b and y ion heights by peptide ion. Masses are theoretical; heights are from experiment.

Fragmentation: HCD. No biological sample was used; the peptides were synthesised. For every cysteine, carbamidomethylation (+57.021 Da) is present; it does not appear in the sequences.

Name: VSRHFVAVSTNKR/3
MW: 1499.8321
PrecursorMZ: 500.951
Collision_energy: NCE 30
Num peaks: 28
175.119 19 y1
240.638 4 b4²⁺
259.656 5 y4²⁺
303.172 18 y5²⁺
303.214 2 y2
314.172 62 b5²⁺
343.209 4 b3
352.706 11 y6²⁺
363.706 74 b6²⁺
388.225 16 y7²⁺
399.224 100 b7²⁺
417.257 7 y3
437.759 7 y8²⁺
448.759 28 b8²⁺
480.268 29 b4
492.275 10 b9²⁺
511.293 2 y9²⁺
518.305 21 y4
605.337 99 y5
627.336 41 b5
657.873 2 y11²⁺
701.389 14 y12²⁺
704.405 47 y6
726.405 15 b6
775.442 82 y7
797.442 29 b7
874.510 9 y8
896.510 6 b8

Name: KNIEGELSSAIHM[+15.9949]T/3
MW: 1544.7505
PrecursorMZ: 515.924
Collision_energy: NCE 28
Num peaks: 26
120.066 3 y1
243.145 3 b2
267.101 8 y2
294.644 4 y5²⁺
336.172 4 b6²⁺
338.160 8 y6²⁺
356.229 7 b3
381.676 9 y7²⁺
392.714 5 b7²⁺
404.160 31 y3
436.230 10 b8²⁺
438.218 3 y8²⁺
485.272 8 b4
517.244 33 y4
542.293 10 b5
588.281 29 y5
640.336 1 b12²⁺
671.336 100 b6
675.313 47 y6
713.853 1 b13²⁺
762.345 43 y7
784.420 33 b7
871.452 7 b8
875.429 3 y8
958.484 2 b9
1029.521 2 b10

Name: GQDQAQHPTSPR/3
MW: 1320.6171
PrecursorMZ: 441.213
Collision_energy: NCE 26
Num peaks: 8
186.087 17 b2
279.156 7 y5²⁺
347.685 9 y6²⁺
447.233 24 y8²⁺
511.262 7 y9²⁺
557.304 32 y5
568.776 100 y10²⁺
694.363 8 y6

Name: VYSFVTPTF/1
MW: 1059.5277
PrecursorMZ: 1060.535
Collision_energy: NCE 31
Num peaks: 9
166.086 3 y1
263.139 33 b2
267.134 31 y2
350.171 30 b3
364.187 100 y3
465.234 55 y4
497.239 28 b4
596.308 5 b5
697.356 10 b6

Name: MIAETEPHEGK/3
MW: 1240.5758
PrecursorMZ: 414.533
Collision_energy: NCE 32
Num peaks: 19
147.113 7 y1
204.134 13 y2
235.622 2 y4²⁺
245.132 14 b2
284.148 15 y5²⁺
316.169 4 b3
333.177 17 y3
399.193 4 y7²⁺
455.210 6 b8²⁺
463.714 2 y8²⁺
470.236 20 y4
499.233 3 y9²⁺
548.242 2 b10²⁺
567.289 100 y5
696.331 8 y6
797.379 35 y7
909.413 2 b8
926.421 8 y8
997.458 8 y9

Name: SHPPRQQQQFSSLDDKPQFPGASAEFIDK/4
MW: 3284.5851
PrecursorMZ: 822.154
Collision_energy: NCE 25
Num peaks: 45
147.113 5 y1
225.098 100 b2
262.140 11 y2
322.151 3 b3
375.224 3 y3
517.761 4 y10²⁺
522.292 5 y4
544.273 4 b9²⁺
591.295 2 y11²⁺
617.807 4 b10²⁺
651.335 2 y5
661.323 3 b11²⁺
703.851 7 y13²⁺
704.839 3 b12²⁺
722.372 1 y6
751.366 3 b19³⁺
761.381 2 b13²⁺
767.899 5 y14²⁺
809.404 2 y7
818.895 5 b14²⁺
825.412 6 y15²⁺
826.403 4 b22³⁺
831.422 1 b7
876.408 4 b15²⁺
880.441 1 y8
922.107 3 b25³⁺
937.463 4 y9
939.468 2 y17²⁺
940.456 5 b16²⁺
956.470 1 y25³⁺
959.481 1 b8
971.130 1 b26³⁺
982.984 2 y18²⁺
988.821 4 y26³⁺
1021.172 58 y27³⁺
1026.500 4 y19²⁺
1034.515 24 y10
1053.012 2 b18²⁺
1100.034 3 y20²⁺
1126.546 1 b19²⁺
1164.063 1 y21²⁺
1181.584 4 y11
1309.642 1 y12
1382.657 1 b25²⁺
1406.695 8 y13

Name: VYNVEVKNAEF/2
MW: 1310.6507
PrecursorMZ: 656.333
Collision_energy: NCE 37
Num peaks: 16
166.086 75 y1
263.139 100 b2
295.129 7 y2
377.182 91 b3
476.250 14 b4
480.209 5 y4
525.267 12 y9²⁺
605.293 13 b5
608.304 65 y5
704.361 3 b6
707.372 27 y6
836.415 23 y7
935.483 8 y8
946.499 5 b8
1017.536 4 b9
1049.526 6 y9

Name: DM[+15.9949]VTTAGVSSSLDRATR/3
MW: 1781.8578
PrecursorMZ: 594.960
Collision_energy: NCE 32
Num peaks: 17
175.119 5 y1
252.156 3 y4²⁺
263.070 46 b2
276.167 1 y2
347.204 2 y3
362.138 8 b3
453.244 1 y8²⁺
463.186 2 b4
496.760 4 y9²⁺
503.305 8 y4
546.294 2 y10²⁺
574.805 28 y11²⁺
610.323 26 y12²⁺
660.847 46 y13²⁺
711.371 100 y14²⁺
760.905 80 y15²⁺
834.423 2 y16²⁺

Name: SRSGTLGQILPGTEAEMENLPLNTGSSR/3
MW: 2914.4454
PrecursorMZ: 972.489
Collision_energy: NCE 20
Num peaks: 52
175.119 1 y1
262.151 2 y2
349.183 2 y3
394.206 1 b8²⁺
406.204 6 y4
416.220 10 y8²⁺
450.749 5 b9²⁺
472.762 3 y9²⁺
489.242 1 b5
507.252 5 y5
529.783 1 y10²⁺
555.817 1 b11²⁺
594.304 1 y11²⁺
602.326 2 b6
621.295 7 y6
634.852 2 b13²⁺
659.347 1 b7
659.825 2 y12²⁺
699.373 2 b14²⁺
724.346 1 y13²⁺
734.379 2 y7
734.891 4 b15²⁺
787.406 5 b8
799.413 15 b16²⁺
831.432 100 y8
864.933 7 b17²⁺
900.490 18 b9
929.454 13 b18²⁺
944.516 9 y9
951.947 21 y18²⁺
986.476 23 b19²⁺
1008.489 5 y19²⁺
1013.574 49 b10
1043.018 48 b20²⁺
1058.559 13 y10
1091.544 1 b21²⁺
1148.086 2 b22²⁺
1167.648 1 b12
1187.601 10 y11
1205.108 2 b23²⁺
1255.631 1 b24²⁺
1268.696 1 b13
1318.642 5 y12
1397.738 2 b14
1447.685 3 y13
1468.775 2 b15
1518.722 2 y14
1597.818 2 b16
1647.764 1 y15
1728.859 1 b17
1857.901 1 b18
1902.886 3 y18

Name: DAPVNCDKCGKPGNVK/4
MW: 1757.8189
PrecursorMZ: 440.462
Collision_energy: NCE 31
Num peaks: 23
147.113 36 y1
187.071 42 b2
246.181 5 y2
257.653 18 y5²⁺
284.124 3 b3
360.224 4 y3
368.194 13 y10³⁺
383.193 6 b4
417.246 10 y4
430.226 10 y8²⁺
459.552 20 y12³⁺
492.575 29 y13³⁺
494.274 19 y9²⁺
514.298 100 y5
524.926 60 y14³⁺
551.787 11 y10²⁺
631.803 32 y11²⁺
688.824 81 y12²⁺
699.415 17 y7
738.358 30 y13²⁺
859.445 17 y8
987.540 5 y9
1102.567 4 y10

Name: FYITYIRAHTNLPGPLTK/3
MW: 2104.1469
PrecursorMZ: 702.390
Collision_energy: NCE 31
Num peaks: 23
147.113 14 y1
248.160 13 y2
311.139 75 b2
424.223 3 b3
458.297 9 y4
479.263 6 b7²⁺
515.319 4 y5
525.271 3 b4
612.372 51 y6
652.875 6 y12²⁺
688.334 8 b5
690.857 11 b11²⁺
709.417 13 y13²⁺
725.456 6 y7
747.399 7 b12²⁺
790.949 29 y14²⁺
824.436 6 b14²⁺
839.499 7 y8
841.473 95 y15²⁺
898.015 100 y16²⁺
957.519 5 b7
979.547 21 y17²⁺
980.028 21 b17²⁺

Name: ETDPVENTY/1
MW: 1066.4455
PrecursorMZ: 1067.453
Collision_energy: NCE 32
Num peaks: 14
182.081 19 y1
231.098 43 b2
283.129 64 y2
346.124 92 b3
397.172 42 y3
443.177 64 b4
526.214 17 y4
542.246 100 b5
625.283 10 y5
671.288 82 b6
722.336 85 y6
785.331 21 b7
837.362 4 y7
886.379 12 b8